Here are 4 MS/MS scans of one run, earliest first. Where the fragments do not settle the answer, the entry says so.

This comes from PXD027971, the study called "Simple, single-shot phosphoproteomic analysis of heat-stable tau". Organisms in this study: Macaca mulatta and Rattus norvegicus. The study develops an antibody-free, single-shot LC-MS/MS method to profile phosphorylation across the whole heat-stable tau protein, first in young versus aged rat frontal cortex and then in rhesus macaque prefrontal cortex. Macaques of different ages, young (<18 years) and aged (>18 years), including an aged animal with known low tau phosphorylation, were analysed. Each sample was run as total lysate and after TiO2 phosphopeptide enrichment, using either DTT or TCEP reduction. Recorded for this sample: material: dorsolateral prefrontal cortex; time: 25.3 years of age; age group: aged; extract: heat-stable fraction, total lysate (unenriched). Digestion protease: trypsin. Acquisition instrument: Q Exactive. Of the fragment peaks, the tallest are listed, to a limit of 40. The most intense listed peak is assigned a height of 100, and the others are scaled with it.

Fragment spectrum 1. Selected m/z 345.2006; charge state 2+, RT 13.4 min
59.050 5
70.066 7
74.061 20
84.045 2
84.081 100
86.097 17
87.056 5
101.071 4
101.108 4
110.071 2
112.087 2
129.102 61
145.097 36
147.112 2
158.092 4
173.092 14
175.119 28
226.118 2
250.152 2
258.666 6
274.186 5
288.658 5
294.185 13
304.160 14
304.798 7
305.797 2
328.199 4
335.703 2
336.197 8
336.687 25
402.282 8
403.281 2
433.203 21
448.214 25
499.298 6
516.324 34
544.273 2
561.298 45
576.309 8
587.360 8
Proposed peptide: unassigned

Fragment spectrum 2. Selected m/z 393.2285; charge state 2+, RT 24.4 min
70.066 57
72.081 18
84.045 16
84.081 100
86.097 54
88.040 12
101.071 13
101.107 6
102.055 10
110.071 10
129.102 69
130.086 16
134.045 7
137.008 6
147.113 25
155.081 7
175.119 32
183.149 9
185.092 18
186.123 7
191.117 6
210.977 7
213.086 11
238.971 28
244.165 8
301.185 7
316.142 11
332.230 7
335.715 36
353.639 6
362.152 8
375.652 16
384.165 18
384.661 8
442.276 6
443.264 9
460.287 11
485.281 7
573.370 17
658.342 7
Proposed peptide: DPLQGKK (prob. 95%)
Peak annotations: [(70.066, "imm P"), (84.045, "imm Q-NH3"), (84.081, "imm K-NH3"), (86.097, "imm L/I"), (88.040, "a1"), (101.071, "imm Q"), (101.107, "imm K"), (129.102, "y1-H2O"), (130.086, "y1-NH3"), (147.113, "y1"), (185.092, "a2"), (213.086, "b2"), (332.230, "y3"), (335.715, "y6++"), (442.276, "y4-H2O"), (443.264, "y4-NH3"), (460.287, "y4"), (573.370, "y5")]

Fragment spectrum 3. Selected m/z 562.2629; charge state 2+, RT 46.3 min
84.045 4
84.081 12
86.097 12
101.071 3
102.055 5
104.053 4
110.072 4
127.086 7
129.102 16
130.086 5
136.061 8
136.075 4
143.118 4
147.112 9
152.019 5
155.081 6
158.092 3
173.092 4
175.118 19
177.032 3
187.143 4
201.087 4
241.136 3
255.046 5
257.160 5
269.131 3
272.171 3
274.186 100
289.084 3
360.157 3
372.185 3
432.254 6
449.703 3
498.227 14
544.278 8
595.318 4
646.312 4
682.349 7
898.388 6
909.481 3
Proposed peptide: no reliable match

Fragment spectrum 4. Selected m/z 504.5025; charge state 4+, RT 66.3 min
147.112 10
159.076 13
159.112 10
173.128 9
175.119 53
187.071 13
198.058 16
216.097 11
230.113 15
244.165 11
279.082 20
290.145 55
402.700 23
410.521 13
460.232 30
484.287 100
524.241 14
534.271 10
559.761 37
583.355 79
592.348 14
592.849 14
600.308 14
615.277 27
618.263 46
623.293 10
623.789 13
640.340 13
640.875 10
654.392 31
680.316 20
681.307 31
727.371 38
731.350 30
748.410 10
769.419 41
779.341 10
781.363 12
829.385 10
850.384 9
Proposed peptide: no confident match